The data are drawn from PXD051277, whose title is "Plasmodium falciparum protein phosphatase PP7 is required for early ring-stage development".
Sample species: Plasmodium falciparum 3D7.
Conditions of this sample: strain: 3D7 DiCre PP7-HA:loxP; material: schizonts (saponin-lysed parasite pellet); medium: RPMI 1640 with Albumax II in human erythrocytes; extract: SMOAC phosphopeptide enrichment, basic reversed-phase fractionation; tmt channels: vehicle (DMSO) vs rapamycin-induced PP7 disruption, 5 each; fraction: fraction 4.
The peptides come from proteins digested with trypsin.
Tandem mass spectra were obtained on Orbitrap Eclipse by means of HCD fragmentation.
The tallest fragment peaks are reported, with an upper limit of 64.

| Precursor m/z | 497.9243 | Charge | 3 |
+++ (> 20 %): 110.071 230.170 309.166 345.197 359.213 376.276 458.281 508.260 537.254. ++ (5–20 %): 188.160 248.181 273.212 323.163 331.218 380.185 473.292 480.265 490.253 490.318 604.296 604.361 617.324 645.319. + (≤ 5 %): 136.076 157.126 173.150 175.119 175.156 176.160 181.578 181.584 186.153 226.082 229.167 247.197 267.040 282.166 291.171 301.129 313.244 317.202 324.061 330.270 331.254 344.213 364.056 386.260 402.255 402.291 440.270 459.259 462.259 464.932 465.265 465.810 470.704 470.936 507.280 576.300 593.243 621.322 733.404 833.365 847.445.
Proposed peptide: (+229.16)-DYHNENNK(+229.16)
P(correct): 0.99
PTMs: a TMT 6/10/11-plex tag on the N-terminus and a TMT 6/10/11-plex tag on K8
Elemental formula: C58[13C]8H100N16[15N]2O21
Calculated monoisotopic mass: 1490.7520 Da
Precursor mass error: -0.6 ppm
Backbone bonds with an ion: 7 of 7
Protein match: Nucleoporin NUP637, putative (PF3D7_0609000, C6KST7)
Species: Plasmodium falciparum
Matched peaks:
110.07,imm(H)
136.08,imm(Y)
230.17,intact tag
301.13,int YH
317.20,a1
323.16,b3 2+
345.20,b1
376.28,y1
380.19,b4 2+
473.29,y2-NH3
480.27,a2
490.25,b2-H2O
490.32,y2
508.26,b2
604.36,y3
617.32,a3
645.32,b3
733.40,y4
847.45,y5